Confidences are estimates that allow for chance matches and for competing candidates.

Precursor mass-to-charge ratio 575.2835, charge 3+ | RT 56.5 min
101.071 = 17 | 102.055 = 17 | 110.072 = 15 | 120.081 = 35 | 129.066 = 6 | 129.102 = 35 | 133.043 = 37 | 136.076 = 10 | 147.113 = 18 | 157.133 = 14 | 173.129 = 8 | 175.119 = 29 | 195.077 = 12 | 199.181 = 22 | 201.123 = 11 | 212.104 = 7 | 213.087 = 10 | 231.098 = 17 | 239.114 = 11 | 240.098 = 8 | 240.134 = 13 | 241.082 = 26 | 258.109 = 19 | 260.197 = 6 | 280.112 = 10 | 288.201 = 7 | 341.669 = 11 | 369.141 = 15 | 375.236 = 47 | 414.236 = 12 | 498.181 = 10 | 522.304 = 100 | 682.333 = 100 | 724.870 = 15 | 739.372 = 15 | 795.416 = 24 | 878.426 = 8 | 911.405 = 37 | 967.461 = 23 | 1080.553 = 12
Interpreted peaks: y1 at 175.119, y2 at 288.201, y3 at 375.236, y4 at 522.304, y5 at 682.333, y5++ at 341.669, y6 at 795.416, y8 at 967.461, y9 at 1080.553, y12-NH3++ at 724.870, b2-H2O at 241.082, b3-H2O at 369.141, b4-H2O at 498.181, b6-H2O at 739.372, b8-H2O at 911.405, a1 at 102.055, a2 at 231.098, int(SL-CO) at 173.129, int(SL) at 201.123, int(EQ-H2O) at 240.098, int(EQ) at 258.109, int(KLGD) at 414.236, imm. Q at 101.071, imm. F at 120.081, imm. C(cam) at 133.043
Peptide call: EEQEKLGDIC(cam)FSLR
ID confidence: 98%
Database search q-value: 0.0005; Measured neutral mass: 1722.829 Da; Order not shown by the fragments: E1-K5, G7-D8

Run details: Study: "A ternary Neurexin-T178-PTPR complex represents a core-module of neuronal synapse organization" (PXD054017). The study's record names Mus musculus and Rattus norvegicus. Conditions of this sample: genotype: T178B knockdown (shRNA); treatment: affinity purification with anti-PTPRS; method: Q Exactive HF-X, HCD top25. For digestion, trypsin was used.